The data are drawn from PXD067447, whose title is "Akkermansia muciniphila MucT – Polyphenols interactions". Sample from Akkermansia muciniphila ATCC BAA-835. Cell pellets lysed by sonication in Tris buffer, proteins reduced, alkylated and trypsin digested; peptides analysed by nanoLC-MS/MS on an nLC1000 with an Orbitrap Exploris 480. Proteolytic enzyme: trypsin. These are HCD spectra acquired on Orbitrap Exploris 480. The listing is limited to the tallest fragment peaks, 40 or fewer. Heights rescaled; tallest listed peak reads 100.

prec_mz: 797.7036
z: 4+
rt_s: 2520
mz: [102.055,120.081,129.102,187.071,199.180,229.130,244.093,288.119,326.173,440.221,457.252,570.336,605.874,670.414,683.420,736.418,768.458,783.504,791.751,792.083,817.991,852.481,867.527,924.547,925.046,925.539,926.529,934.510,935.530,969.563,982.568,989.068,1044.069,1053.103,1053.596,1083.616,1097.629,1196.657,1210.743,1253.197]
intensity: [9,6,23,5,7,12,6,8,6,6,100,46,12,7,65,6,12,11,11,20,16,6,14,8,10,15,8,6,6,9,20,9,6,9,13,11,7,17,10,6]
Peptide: KLSDILLGEKIPLDVVNEQTGEIIIPANR
Assignment confidence: 0.99
Other possibilities: none
Modified residues: none
Chemical formula: C142H243N37O45
Theoretical neutral mass: 3186.7864 Da
Error: -0.3 ppm
Intensity explained: 80%
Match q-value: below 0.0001
From protein: DNA-directed RNA polymerase subunit beta (rpoB, B2UQY2)
Taxon: Akkermansia muciniphila
Order taken from the database: K1-L6, G8-E9, K10-I11, P12-D14, P26-R29
Interpreted peaks:
  102.06 imm(E)
  187.07 int. GE
  229.13 y4²⁺
  244.09 int. NE
  288.12 int. TGE
  326.17 int. PLD
  457.25 y4
  570.34 y5
  605.87 b11²⁺
  670.41 b6
  683.42 y6
  768.46 b14²⁺
  783.50 b7
  817.99 b15²⁺
  867.53 b16²⁺
  924.55 b17²⁺
  925.05 b17²⁺ 13C
  925.54 y8
  969.56 b9
  982.57 y9
  989.07 b18²⁺
  1053.10 b19²⁺
  1053.60 b19²⁺ 13C
  1083.62 y10
  1196.66 b22²⁺
  1210.74 b11
  1253.20 b23²⁺